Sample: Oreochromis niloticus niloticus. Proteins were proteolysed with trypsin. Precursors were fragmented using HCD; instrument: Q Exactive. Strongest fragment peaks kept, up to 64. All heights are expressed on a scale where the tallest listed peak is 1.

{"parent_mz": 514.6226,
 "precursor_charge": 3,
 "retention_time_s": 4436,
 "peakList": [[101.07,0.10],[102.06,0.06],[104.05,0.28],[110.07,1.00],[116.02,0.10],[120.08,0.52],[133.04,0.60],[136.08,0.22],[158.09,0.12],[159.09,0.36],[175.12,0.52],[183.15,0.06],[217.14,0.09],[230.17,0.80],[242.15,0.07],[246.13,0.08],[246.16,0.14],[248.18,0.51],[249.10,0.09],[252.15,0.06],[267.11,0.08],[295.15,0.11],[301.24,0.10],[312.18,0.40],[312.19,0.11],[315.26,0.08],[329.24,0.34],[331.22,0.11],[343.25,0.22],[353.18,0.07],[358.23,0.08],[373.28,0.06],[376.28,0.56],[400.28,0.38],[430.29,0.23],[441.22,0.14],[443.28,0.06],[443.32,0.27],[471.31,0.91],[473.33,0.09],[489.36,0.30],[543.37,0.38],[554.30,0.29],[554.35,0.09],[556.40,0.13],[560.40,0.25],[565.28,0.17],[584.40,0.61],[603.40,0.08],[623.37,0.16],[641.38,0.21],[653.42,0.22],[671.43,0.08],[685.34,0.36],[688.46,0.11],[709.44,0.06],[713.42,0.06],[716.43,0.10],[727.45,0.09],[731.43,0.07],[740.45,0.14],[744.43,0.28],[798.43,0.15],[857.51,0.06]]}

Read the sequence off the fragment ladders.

The neutral mass of the precursor (m/z 514.6226, 3+) is 1540.846 Da.

y series, read from the C-terminus, beginning at water plus a proton (19.018):
y1 175.12: +156.10 = R
y2 312.18: +137.06 = H
y3 441.22: +129.04 = E
y4 554.30: +113.08 = L/I
y5 685.34: +131.04 = M
y6 798.43: +113.09 = L/I
Last y -> MH+ (whole peptide): 743.42 = an open gap

b series, reading in from the N-terminus, initial value a proton (1.007):
b1 343.25: +342.24 = L/I with the terminal +229.16
b2 400.28: +57.03 = G
b3 471.31: +71.03 = A
b4 584.40: +113.09 = L/I
b5 744.43: +160.03 = C(+57.02)
b6 857.51: +113.08 = L/I

The peptide assignment is (+229.16)-LGALC(+57.02)LMLEHR, for which the calculated mass is 1540.842 Da. These steps cannot tell L from I.

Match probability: 0.99
Fragment annotation:
mz,ion
102.06,imm(E)
104.05,imm(M)
110.07,imm(H)
133.04,imm(C(cam))
158.09,y1-NH3
175.12,y1
230.17,cleaved tag
242.15,internal GAL
249.10,internal EH-H2O
267.11,internal EH
295.15,y2-NH3
312.18,y2
315.26,a1
343.25,b1
400.28,b2
441.22,y3
443.32,a3
471.31,b3
554.30,y4
556.40,a4
584.40,b4
685.34,y5
716.43,a5
744.43,b5
798.43,y6
857.51,b6
Likely interfering peptide: (+229.16)-VPQSVLQALK(+229.16) (3+), giving y1 376.28, y2 489.36, b3 554.35, y3 560.40, b4 641.38, y4 688.46, b5 740.45